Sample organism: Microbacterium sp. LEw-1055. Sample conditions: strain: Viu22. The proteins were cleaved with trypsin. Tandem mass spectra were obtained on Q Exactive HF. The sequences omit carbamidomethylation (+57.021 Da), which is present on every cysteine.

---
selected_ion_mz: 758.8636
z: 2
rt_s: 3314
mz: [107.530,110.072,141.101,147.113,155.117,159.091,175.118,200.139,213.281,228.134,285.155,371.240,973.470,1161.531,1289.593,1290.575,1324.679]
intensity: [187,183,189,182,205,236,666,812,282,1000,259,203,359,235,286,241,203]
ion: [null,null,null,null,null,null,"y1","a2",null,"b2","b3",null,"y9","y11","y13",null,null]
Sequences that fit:
1. NLGAGMSGGTAYVYR (0.90)
Modifications: none | Intensity explained: 63% | Bond coverage: 5 of 14 | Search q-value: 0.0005 | Precursor neutral mass: 1515.713 Da | Residues the ladder does not order: N1-L2, G5-M6, S7-Y14